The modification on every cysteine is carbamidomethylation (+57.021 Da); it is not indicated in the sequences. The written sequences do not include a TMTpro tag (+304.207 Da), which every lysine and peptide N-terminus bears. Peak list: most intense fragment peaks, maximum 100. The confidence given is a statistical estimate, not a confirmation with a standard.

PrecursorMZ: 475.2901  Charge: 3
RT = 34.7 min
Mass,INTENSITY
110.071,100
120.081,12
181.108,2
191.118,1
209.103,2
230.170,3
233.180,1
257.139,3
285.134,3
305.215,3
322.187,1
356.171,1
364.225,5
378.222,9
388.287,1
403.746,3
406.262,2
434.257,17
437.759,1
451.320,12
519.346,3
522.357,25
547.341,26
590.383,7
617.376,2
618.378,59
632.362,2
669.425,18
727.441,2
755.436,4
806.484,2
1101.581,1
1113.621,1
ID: ELAHFAK
Confidence in the match: confident
Molecular formula: C54[13C]14H108N12[15N]4O16 | Calculated monoisotopic mass: 1422.8480 Da | Precursor error: +0.3 ppm | Backbone bonds with an ion: 6 of 6 | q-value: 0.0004 | Source protein: Ribosomal biogenesis factor (RBIS, Q8N0T1) | Protein positions: 60-66 | Protein's organism: Homo sapiens | Order taken from the database: none
Peaks accounted for: 110.07 [immonium H] | 120.08 [immonium F] | 181.11 [int(AH-CO)] | 209.10 [int(AH)] | 257.14 [int(HF-CO)] | 285.13 [int(HF)] | 305.22 [intact tag] | 322.19 [int(LAH)] | 356.17 [int(AHF)] | 378.22 [b4++] | 403.75 [y4++] | 406.26 [a1] | 434.26 [b1] | 451.32 [y1] | 519.35 [a2] | 522.36 [y2] | 547.34 [b2] | 590.38 [a3] | 618.38 [b3] | 669.43 [y3] | 727.44 [a4] | 755.44 [b4] | 806.48 [y4]

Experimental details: Sample source (organism): Homo sapiens. Conditions of this sample: material: cells. The protease here was trypsin. The peptide ions were fragmented by HCD.